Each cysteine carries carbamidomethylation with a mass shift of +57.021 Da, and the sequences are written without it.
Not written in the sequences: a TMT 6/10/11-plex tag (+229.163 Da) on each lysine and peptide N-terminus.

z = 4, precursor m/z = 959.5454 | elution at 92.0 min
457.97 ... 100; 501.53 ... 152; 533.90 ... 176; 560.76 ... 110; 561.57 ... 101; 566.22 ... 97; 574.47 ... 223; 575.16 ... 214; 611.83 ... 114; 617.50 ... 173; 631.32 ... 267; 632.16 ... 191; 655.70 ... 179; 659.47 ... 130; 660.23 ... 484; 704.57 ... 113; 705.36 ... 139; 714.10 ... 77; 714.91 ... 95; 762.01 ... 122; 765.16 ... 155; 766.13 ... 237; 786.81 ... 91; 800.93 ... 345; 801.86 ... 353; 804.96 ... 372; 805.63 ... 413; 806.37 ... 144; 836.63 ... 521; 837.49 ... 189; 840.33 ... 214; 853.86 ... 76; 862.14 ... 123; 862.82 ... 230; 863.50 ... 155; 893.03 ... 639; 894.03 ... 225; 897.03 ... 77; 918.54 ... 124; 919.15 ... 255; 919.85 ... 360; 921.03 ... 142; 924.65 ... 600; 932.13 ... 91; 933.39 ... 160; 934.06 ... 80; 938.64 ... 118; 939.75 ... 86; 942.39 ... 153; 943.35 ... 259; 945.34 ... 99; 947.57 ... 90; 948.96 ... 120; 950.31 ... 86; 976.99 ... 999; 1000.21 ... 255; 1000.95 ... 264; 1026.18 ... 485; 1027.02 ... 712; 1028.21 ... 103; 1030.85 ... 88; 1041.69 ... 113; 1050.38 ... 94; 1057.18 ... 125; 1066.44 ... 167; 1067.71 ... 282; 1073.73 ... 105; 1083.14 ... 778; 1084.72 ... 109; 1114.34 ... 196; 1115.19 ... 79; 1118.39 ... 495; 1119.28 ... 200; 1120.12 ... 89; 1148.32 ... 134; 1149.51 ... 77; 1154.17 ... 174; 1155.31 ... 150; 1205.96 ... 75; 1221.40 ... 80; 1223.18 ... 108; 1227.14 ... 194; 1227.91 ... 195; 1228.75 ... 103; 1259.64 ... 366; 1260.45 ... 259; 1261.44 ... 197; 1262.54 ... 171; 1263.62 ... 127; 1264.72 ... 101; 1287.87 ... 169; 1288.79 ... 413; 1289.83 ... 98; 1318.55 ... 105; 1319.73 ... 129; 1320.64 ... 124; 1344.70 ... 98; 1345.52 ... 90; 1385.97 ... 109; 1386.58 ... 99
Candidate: KTPESFLGPNAALVDLDSLVSRPGPTPPGSK
Confidence in the match: 0.99
Modifications: only the fixed ones
Error: +0.7 ppm
Share of listed intensity explained: 29%
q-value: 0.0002
Species: Mus musculus
Residues the ladder does not order: K1-E4, F6-L7, P9-A11, S18-R22, P23-P27, P28-K31
Marked peaks: 976.99 y17++; 893.03 b13++; 836.63 b12++; 1118.39 y20++; 1026.18 y18++; 804.96 y14++; 1259.64 y23++; 800.93 b11++; 1000.21 b15++; 919.15 y16++; 862.82 y15++; 1114.34 b17++; 617.50 y4; 1287.87 y24++; 1066.44 y9; 501.53 b5++; 457.97 b4++

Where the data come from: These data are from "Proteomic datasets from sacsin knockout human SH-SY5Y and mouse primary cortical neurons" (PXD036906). The sample comes from Mus musculus. Protein digestion was performed with trypsin. The data were collected using CID fragmentation. Fragment tolerance: 0.5 m/z.